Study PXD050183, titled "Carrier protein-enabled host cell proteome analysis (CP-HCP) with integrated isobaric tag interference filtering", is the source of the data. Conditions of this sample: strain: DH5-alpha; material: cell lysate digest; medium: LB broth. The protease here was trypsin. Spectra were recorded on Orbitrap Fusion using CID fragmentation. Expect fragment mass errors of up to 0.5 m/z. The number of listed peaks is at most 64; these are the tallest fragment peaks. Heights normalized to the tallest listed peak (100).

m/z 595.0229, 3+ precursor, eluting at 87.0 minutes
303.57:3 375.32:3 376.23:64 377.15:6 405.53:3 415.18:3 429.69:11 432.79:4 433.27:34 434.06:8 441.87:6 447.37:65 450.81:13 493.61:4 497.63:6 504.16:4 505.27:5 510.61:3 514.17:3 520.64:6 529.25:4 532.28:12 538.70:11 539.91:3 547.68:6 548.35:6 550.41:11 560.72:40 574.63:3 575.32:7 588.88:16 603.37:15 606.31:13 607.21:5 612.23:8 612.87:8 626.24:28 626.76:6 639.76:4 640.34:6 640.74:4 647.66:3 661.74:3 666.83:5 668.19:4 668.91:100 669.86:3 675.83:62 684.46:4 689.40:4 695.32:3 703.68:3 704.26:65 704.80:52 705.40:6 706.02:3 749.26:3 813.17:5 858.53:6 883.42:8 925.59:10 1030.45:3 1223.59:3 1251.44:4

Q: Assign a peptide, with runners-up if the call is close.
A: [TMT6plex]-FAEGFLVTEIAK[TMT6plex]
ID confidence: highly likely, 90%

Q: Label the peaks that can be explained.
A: y1 = 376.23; y2 = 447.37; b8-H2O++ = 538.70; y3 = 560.72; y8++ = 575.32; b9-H2O++ = 603.37; a4 = 606.31; y4 = 689.40; b11++ = 704.80; b9 = 1223.59

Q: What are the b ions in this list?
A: b9 and b11.